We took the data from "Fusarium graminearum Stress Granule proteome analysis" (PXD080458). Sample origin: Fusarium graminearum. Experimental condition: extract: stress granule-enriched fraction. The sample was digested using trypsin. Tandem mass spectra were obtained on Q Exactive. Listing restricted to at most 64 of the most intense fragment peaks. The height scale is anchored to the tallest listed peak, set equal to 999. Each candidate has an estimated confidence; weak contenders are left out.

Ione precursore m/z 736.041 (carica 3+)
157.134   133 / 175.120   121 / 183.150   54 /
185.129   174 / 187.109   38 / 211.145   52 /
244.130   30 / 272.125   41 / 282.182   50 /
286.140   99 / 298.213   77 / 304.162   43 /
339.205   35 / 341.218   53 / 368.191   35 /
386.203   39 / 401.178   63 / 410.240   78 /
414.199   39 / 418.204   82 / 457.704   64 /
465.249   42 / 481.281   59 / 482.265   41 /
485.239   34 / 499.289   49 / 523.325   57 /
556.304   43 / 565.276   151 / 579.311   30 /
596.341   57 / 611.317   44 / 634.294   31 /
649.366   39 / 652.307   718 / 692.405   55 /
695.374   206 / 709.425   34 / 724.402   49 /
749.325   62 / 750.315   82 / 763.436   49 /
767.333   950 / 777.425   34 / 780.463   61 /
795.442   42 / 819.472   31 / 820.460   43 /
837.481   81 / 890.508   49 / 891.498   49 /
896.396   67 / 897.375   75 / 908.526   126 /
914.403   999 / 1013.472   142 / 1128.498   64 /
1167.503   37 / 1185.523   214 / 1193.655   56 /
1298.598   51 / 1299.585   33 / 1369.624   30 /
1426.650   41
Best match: ALLSNPLAGALGDVFN(deam)SFNER - almost certain
Modifications: deamidation on N16
Formula: C98H152N26O32
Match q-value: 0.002
Protein: Translocase of outer membrane 40 kDa subunit (FUG_LOCUS421448, A0A2H3HET7)
Residues: 13-33
Observed mass: 2205.101 Da
Residues the ladder does not order: A1-L2, S4-N5
What each peak is: a2 (157.134); y1 (175.120); PL-CO internal (183.150); b2 (185.129); PL internal (211.145); GDV internal (272.125); PLA internal (282.182); LGD internal (286.140); b3 (298.213); y2 (304.162); PLAG internal (339.205); y3-NH3 (401.178); PLAGA internal (410.240); y3 (418.204); y7 2+ (457.704); b5-H2O (481.281); b5-NH3 (482.265); b5 (499.289); PLAGAL internal (523.325); y4 (565.276); b6-NH3 (579.311); b6 (596.341); y5-H2O (634.294); y5 (652.307); b7-NH3 (692.405); b7 (709.425); y6-H2O (749.325); b8-NH3 (763.436); y6 (767.333); b8 (780.463); b9-H2O (819.472); b9-NH3 (820.460); b9 (837.481); b10-H2O (890.508); b10-NH3 (891.498); y7-H2O (896.396); y7-NH3 (897.375); b10 (908.526); y7 (914.403); y8 (1013.472); y9 (1128.498); y10-H2O (1167.503); y10 (1185.523); b13 (1193.655); y11 (1298.598); y13 (1426.650)